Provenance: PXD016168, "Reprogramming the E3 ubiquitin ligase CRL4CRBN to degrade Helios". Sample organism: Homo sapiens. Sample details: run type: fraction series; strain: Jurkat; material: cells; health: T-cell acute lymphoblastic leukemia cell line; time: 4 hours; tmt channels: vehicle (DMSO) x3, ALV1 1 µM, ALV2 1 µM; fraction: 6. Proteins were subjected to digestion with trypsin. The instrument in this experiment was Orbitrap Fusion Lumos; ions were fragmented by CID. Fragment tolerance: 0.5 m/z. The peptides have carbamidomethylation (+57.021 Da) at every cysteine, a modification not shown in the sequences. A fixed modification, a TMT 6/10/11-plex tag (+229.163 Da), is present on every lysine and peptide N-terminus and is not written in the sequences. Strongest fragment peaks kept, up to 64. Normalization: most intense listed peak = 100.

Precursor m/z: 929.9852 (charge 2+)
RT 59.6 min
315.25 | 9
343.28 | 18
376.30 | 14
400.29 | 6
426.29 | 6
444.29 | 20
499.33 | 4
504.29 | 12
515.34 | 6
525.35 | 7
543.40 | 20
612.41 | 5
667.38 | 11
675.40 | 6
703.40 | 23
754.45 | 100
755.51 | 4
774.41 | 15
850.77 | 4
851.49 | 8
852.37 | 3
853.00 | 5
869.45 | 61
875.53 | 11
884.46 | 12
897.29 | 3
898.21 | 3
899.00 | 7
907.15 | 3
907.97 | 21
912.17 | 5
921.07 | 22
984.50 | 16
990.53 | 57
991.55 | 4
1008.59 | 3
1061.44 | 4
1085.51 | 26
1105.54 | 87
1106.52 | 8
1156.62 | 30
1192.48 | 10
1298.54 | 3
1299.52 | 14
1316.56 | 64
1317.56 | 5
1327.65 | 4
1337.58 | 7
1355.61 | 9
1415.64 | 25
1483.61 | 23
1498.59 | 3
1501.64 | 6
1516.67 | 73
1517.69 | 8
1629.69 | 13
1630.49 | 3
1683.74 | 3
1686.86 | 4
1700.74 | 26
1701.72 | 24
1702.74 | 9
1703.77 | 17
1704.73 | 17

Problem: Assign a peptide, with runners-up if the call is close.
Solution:
1. ITVCATDDSYQK	0.99

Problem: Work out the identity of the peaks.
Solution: a1 (315.25) | b1 (343.28) | y1 (376.30) | b2-H2O (426.29) | b2 (444.29) | y2 (504.29) | a3 (515.34) | b3-H2O (525.35) | b3 (543.40) | y3 (667.38) | a4 (675.40) | b4 (703.40) | y4 (754.45) | y4+i (755.51) | b5 (774.41) | y5-H2O (851.49) | y5 (869.45) | b6 (875.53) | precursor-H2O^2 (921.07) | y6 (984.50) | b7 (990.53) | b7+i (991.55) | y7 (1085.51) | b8 (1105.54) | b8+i (1106.52) | y8 (1156.62) | b9 (1192.48) | y9-H2O (1298.54) | y9-NH3 (1299.52) | y9 (1316.56) | y9+i (1317.56) | a10 (1327.65) | b10-H2O (1337.58) | b10 (1355.61) | y10 (1415.64) | b11 (1483.61) | y11 (1516.67) | y11+i (1517.69)

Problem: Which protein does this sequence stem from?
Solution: RNA polymerase II elongation factor ELL (ELL, P55199), residues 118 to 129.

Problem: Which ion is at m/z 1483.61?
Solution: The annotation at m/z 1483.61 is b11, which stands for the first 11 residues (ITVCATDDSYQ), charge 1+.

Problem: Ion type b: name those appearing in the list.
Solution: b1, b2, b3, b4, b5, b6, b7, b8, b9, b10 and b11.

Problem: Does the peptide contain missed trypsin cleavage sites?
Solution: Missed sites: 0.